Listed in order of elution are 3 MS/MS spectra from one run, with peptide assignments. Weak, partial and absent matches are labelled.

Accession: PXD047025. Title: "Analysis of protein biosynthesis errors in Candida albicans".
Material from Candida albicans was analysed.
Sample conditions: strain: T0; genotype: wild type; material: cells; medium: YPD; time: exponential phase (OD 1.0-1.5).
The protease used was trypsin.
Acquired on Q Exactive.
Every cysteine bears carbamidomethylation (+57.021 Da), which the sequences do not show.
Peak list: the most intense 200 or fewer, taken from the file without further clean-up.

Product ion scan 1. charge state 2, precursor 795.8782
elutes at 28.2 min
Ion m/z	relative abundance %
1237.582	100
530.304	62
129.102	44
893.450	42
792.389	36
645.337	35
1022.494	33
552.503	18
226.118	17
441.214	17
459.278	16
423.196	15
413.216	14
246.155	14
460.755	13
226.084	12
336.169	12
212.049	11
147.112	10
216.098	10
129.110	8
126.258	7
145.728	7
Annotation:
  246.155 y2
  530.304 y5
  645.337 y6
  792.389 y7
  893.450 y8
  1022.494 y9
  1237.582 y11
  226.084 b2
  441.214 b4
  336.169 b3-H2O
  423.196 b4-H2O
  413.216 a4
  216.098 int SQ
Peptide call: (pyro)-QNKSQETFDANVAR (confidence 99%)
Bonds covered: 9 of 13; Species: Candida albicans; Observed mass: 1589.742 Da

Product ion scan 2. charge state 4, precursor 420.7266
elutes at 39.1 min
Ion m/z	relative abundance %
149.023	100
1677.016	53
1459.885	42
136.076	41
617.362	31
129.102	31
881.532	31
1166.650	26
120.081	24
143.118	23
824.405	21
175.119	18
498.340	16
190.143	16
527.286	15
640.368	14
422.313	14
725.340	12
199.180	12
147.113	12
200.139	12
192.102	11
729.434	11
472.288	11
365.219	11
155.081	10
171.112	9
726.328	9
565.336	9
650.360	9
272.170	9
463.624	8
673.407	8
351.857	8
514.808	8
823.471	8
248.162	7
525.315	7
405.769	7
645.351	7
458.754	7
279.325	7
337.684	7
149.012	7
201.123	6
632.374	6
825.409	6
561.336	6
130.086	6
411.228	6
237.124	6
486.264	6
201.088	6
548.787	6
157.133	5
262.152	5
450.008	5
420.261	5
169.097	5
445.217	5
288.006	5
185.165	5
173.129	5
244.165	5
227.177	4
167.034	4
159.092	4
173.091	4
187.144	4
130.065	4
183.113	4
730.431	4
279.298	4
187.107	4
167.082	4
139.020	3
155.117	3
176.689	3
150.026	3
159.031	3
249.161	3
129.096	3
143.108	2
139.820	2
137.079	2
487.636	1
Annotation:
  175.119 y1
  272.170 y2
  458.754 y7++
  527.286 y8++
  351.857 y8+++
  1166.650 y9
  640.368 y10++
  201.088 b2
  173.091 a2
  136.076 imm Y
  137.079 imm Y iso1
Peptide call: EAAELLHDRYPLPR (confidence 99%)
Bonds covered: 7 of 13; Species: Candida albicans; Observed mass: 1678.877 Da

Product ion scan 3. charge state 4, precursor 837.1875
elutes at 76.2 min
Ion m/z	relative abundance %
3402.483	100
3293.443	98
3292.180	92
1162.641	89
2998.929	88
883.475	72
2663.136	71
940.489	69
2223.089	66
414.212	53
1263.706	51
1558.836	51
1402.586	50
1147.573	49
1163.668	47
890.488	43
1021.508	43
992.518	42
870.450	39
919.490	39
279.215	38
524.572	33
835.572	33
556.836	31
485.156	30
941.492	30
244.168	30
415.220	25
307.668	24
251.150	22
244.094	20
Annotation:
  244.168 y2
  1162.641 y10
  1263.706 y11
  251.150 b2
  414.212 b3
  940.489 b8
  941.492 b8 iso1
Peptide call: IHYVLNEAPANWQGSVGFVTPEIIDTHLPK (confidence 60%)
Observed mass: 3344.721 Da